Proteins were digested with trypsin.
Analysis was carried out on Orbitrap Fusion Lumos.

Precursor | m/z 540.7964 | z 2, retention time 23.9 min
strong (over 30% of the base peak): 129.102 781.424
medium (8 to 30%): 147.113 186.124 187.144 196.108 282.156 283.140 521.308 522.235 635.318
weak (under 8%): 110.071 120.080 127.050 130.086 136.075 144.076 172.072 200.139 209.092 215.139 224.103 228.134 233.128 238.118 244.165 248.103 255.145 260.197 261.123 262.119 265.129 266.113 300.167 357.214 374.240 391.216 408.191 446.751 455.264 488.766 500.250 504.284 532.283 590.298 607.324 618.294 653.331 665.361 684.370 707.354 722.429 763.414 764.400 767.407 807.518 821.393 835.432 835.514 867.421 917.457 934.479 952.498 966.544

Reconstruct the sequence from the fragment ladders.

Precursor m/z = 540.7964, charge = 2+, neutral mass = 1079.578 Da.

y ions in order from the C-terminus, measured from water plus a proton (19.018):
y1 147.113: +128.095 = K
y2 260.197: +113.084 = L/I
y3 374.240: +114.043 = N
y4 521.308: +147.068 = F
y5 684.370: +163.062 = Y
y6 781.424: +97.054 = P
y8 966.544: +185.120 = maybe G + K; order not shown
Whole peptide (MH+) minus the last y ion: 114.04 = N

b ions in order from the N-terminus, measured from a proton (1.007):
b2 172.072: +171.065 = maybe G + N; order not shown
b3 300.167: +128.095 = K
b? 707.354: +407.187 = an unassigned stretch
b? 821.393: +114.039 = N
b? 934.479: +113.086 = L/I
Taking water and the last b ion from MH+ leaves 128.10 = K

Given the precursor mass, the b ion at 172.072 and the y ion at 966.544 break bonds that are 57.02 apart: G

The peptide matched here is NGKPYFNLK; its mass is calculated as 1079.576 Da. The steps do not tell L from I, so the letters chosen there are not shown by the ladders.

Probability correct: 0.99
Explained peaks: 120.080 F immonium, 129.102 y1-H2O, 130.086 y1-NH3, 136.075 Y immonium, 144.076 a2, 147.113 y1, 172.072 b2, 186.124 int GK, 200.139 int NL-CO, 228.134 int NL, 233.128 int PY-CO, 260.197 y2, 261.123 int PY, 262.119 int FN, 282.156 b3-H2O, 283.140 b3-NH3, 300.167 b3, 357.214 y3-NH3, 374.240 y3, 391.216 y6++, 408.191 int PYF, 446.751 y7-NH3++, 455.264 y7++, 504.284 y4-NH3, 521.308 y4, 522.235 int PYFN, 532.283 precursor-NH3++, 635.318 int PYFNL, 684.370 y5, 707.354 b6, 764.400 y6-NH3, 781.424 y6, 821.393 b7, 917.457 b8-NH3, 934.479 b8, 966.544 y8